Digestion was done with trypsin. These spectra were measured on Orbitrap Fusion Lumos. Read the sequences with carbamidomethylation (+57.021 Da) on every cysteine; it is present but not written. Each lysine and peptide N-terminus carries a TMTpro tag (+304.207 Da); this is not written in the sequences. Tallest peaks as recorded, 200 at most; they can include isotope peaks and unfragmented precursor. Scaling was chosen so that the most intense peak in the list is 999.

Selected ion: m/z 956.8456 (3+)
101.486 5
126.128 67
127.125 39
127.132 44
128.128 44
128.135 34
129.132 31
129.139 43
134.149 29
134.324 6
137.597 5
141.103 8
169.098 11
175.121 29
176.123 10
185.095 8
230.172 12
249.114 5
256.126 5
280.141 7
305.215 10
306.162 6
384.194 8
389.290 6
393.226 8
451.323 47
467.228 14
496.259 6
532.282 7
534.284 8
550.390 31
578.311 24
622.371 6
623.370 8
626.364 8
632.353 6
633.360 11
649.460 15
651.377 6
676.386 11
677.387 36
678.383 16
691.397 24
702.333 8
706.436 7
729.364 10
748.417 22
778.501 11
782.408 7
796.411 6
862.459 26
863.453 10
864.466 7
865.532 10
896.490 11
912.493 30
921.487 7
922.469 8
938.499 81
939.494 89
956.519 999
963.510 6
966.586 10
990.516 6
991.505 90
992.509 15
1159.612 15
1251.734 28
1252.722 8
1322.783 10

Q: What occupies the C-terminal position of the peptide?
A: Residue: lysine (K).

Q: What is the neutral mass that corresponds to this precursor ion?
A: Result 2867.515 Da; calc: (m/z − 1.00728) × 3.

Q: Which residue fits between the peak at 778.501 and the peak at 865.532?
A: Gap: 87.031 | Match: serine (S) | Residue mass: 87.032

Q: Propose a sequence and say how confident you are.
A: GSELGNEPASQTAAPSTTSEVVK (confident, 99%)

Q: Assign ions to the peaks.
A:
- tag reporter, 126.128
- tag reporter, 127.125
- tag reporter, 127.132
- tag reporter, 128.128
- tag reporter, 128.135
- tag reporter, 129.132
- tag reporter, 129.139
- tag reporter, 134.149
- int PA-28, 141.103
- int PA, 169.098
- cleaved tag, 305.215
- y1, 451.323
- y2, 550.390
- b3, 578.311
- y9^2, 626.364
- y3, 649.460
- b4, 691.397
- b5, 748.417
- y4, 778.501
- b6, 862.459
- y5, 865.532
- a7, 963.510
- y6, 966.586
- b7, 991.505
- b7 isotope, 992.509
- b9, 1159.612
- y9, 1251.734

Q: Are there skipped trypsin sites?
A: Missed sites: 0.

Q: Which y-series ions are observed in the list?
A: y1, y2, y3, y4, y5, y6 and y9.

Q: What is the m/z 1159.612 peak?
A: Peak m/z 1159.612 -> b9: the first 9 residues (GSELGNEPA), charge 1+.